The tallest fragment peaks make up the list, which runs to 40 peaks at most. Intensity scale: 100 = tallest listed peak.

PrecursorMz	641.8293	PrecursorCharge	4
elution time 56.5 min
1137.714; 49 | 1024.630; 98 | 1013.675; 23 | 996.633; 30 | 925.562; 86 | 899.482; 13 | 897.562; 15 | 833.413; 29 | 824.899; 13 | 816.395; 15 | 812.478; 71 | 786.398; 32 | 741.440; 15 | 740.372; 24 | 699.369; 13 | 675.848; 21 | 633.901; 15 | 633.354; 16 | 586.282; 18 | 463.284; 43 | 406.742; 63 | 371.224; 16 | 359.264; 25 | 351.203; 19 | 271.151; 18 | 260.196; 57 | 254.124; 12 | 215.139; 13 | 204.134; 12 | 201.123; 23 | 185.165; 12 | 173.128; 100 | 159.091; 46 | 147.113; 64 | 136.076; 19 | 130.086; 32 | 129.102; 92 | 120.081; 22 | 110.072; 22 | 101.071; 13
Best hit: TVGGKEDVIWELLNH[Carbamidomethyl]AQEHFGK
Confidence: speculative, 35%
Precursor neutral mass: 2563.288 Da
Explained peaks:
1137.714; 49 [?] | 1024.630; 98 [?] | 1013.675; 23 [?] | 996.633; 30 [?] | 925.562; 86 [?] | 899.482; 13 [b9+] | 897.562; 15 [?] | 833.413; 29 [y13++] | 824.899; 13 [y13-NH3++] | 816.395; 15 [y7+] | 812.478; 71 [?] | 786.398; 32 [b8+] | 741.440; 15 [?] | 740.372; 24 [y12++] | 699.369; 13 [?] | 675.848; 21 [y11++] | 633.901; 15 [?] | 633.354; 16 [?] | 586.282; 18 [?] | 463.284; 43 [?] | 406.742; 63 [?] | 371.224; 16 [?] | 359.264; 25 [?] | 351.203; 19 [y3+] | 271.151; 18 [?] | 260.196; 57 [?] | 254.124; 12 [?] | 215.139; 13 [?] | 204.134; 12 [y2+] | 201.123; 23 [b2+] | 185.165; 12 [?] | 173.128; 100 [a2+] | 159.091; 46 [W immonium] | 147.113; 64 [y1+] | 136.076; 19 [?] | 130.086; 32 [y1-NH3+] | 129.102; 92 [y1-H2O+] | 120.081; 22 [F immonium] | 110.072; 22 [H immonium] | 101.071; 13 [Q immonium]

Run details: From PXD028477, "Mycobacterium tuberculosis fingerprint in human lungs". The study's record names Homo sapiens and Mycobacterium tuberculosis H37Rv. Sample details: material: exhaled breath condensate; extract: total protein, trypsin digest. The peptides result from digestion with trypsin. Instrument of acquisition: Q Exactive HF-X.